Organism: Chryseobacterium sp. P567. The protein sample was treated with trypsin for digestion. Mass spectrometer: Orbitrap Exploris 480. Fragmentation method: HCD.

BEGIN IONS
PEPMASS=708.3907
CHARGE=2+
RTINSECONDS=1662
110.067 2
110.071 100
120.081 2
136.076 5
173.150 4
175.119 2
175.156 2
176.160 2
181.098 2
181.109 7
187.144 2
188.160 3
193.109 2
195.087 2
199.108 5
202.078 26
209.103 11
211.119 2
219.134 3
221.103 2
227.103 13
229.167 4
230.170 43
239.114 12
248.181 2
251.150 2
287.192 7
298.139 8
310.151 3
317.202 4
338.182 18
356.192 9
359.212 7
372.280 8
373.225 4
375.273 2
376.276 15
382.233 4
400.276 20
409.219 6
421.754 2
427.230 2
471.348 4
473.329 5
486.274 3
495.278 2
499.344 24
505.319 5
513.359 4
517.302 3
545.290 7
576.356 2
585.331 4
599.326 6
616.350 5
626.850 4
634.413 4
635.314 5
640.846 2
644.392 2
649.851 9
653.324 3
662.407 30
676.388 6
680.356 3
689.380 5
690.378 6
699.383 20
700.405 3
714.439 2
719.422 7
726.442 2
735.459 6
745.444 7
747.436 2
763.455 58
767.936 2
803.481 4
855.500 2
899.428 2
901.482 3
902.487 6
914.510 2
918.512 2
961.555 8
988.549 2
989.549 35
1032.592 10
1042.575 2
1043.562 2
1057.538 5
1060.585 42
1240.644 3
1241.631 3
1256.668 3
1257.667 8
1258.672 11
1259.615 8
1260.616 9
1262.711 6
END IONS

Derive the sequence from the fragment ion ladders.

A precursor at m/z 708.3907 with charge 2+ means a neutral mass of 1414.767 Da.

Start at 19.018 (water plus a proton) and follow the y series from the C-terminus:
y2 219.134: +200.116 = a gap that fits L/I + S, or T + V (order open)
y3 356.192: +137.058 = H
y4 427.230: +71.038 = A
y6 653.324: +226.094 = a gap that fits E + P (order open)
End of the y ladder to MH+: 762.45 = a gap, not read here

Start at 1.007 (a proton) and follow the b series from the N-terminus:
b1 287.192: +286.185 = G with the terminal +229.16
b2 400.276: +113.084 = L/I
b3 499.344: +99.068 = V
b4 662.407: +163.063 = Y
b5 763.455: +101.048 = T
b7 989.549: +226.094 = a gap that fits E + P (order open)
b8 1060.585: +71.036 = A
Mass difference, last b ion to MH+ minus H2O: 337.18 = a gap, not read here

Result: [TMT6plex]-GLVYT{226.094}AH{200.116}, incomplete where a mass is shown. Leu and Ile weigh the same, so both are written L.

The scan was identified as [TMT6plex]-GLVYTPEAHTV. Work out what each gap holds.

PE weighs 226.095, for the gap of 226.094.
TV weighs 200.116, for the gap of 200.116.
The whole peptide comes to 1414.766 Da, against 1414.767 measured.

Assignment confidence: 99%
Assigned peaks:
110.07: imm(H)
136.08: imm(Y)
181.10: internal TP-H2O
181.11: internal AH-CO
199.11: internal TP
209.10: internal AH
211.12: internal HT-CO
219.13: y2
221.10: internal HT-H2O
227.10: internal PE
230.17: cleaved tag
239.11: internal HT
287.19: b1
298.14: internal PEA
310.15: internal AHT
338.18: y3-H2O
356.19: y3
372.28: a2
400.28: b2
409.22: y4-H2O
427.23: y4
471.35: a3
499.34: b3
599.33: b9++
634.41: a4
635.31: y6-H2O
640.85: b10-H2O++
644.39: b4-H2O
649.85: b10++
653.32: y6
662.41: b4
699.38: parent-H2O++
735.46: a5
745.44: b5-H2O
763.46: b5
899.43: y8-H2O
961.56: a7
989.55: b7
1032.59: a8
1042.58: b8-H2O
1060.59: b8